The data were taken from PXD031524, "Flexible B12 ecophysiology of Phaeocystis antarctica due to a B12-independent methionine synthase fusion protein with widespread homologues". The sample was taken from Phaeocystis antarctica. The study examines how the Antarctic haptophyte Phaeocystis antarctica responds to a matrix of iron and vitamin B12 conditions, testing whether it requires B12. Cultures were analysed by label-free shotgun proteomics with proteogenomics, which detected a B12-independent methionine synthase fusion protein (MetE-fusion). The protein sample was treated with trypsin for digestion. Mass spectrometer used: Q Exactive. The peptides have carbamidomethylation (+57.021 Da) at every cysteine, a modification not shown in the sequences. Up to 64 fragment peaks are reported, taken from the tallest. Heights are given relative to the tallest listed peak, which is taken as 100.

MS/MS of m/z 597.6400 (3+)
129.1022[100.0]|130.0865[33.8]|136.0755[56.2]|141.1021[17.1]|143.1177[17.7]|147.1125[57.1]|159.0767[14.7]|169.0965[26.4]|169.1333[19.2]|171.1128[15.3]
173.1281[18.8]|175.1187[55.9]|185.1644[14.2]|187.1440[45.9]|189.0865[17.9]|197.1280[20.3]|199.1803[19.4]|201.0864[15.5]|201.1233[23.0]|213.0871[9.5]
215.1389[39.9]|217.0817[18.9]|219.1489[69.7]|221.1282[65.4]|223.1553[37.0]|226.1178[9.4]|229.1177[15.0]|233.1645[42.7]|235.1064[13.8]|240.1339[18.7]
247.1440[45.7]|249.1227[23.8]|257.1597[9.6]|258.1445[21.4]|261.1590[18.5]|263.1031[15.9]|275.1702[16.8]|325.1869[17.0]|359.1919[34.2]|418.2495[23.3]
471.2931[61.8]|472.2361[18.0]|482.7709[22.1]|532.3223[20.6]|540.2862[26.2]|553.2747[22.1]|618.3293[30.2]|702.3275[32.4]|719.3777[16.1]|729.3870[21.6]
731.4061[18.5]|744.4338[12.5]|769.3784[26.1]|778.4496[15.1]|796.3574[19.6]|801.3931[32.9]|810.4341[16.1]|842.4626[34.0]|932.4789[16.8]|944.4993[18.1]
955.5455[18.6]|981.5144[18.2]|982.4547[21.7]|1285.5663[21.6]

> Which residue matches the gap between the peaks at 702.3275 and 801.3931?
A difference of 99.0656 is observed; it matches valine (V), residue mass 99.0684.

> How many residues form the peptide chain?
It contains 15 residues.

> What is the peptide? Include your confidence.
DTIKDEVMQIM[Oxidation]PVQK
Posterior probability: 99%

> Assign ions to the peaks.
[(129.1022, "y1-H2O"), (130.0865, "y1-NH3"), (147.1125, "y1"), (189.0865, "a2"), (217.0817, "b2"), (257.1597, "y2-H2O"), (258.1445, "y2-NH3"), (275.1702, "y2"), (471.2931, "y4"), (618.3293, "y5"), (702.3275, "b6"), (731.4061, "y6"), (801.3931, "b7")]